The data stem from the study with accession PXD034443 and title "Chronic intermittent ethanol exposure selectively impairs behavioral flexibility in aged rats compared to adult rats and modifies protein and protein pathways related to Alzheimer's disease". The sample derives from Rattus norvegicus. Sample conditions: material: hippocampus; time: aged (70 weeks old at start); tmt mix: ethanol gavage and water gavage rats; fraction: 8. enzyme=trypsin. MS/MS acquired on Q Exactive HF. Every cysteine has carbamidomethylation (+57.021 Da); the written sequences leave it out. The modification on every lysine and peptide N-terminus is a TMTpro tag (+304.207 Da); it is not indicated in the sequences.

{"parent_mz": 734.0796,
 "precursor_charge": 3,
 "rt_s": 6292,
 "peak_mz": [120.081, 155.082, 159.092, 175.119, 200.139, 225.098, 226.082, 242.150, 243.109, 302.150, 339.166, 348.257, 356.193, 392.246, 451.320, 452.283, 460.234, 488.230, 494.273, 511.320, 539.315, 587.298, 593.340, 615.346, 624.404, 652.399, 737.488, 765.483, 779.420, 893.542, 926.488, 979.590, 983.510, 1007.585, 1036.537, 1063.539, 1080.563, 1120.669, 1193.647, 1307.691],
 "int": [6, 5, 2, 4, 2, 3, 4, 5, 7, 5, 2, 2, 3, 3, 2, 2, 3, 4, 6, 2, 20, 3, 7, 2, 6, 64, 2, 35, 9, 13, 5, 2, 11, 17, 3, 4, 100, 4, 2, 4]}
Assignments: y1 175.119, y4 494.273, y5 593.340, y6 779.420, y7 926.488, y8 983.510, y9 1080.563, y10 1193.647, y11 1307.691, b1 392.246, b2 539.315, b3 652.399, b4 765.483, b5 893.542, b6 1007.585, b7 1120.669, y9-NH3 1063.539, a2 511.320, a3 624.404, a4 737.488, a6 979.590, PG internal 155.082, IQ internal 242.150, QN internal 243.109, PGF internal 302.150, IQN internal 356.193, PGFW internal 488.230, PGFWV internal 587.298, immonium F 120.081, immonium W 159.092
Leading candidate: SFIIQNIPGFWVTAFR
Est. probability: 99%
PTMs: only the fixed ones; Monoisotopic mass: 2199.2165 Da; Explained intensity: 94%; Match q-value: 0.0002; Protein: RCG19966 (Tspyl4, F7EPM0); Location: 237-252; Protein's organism: Rattus norvegicus; Observed mass: 2199.217 Da; Stretches of unproven order: T13-F15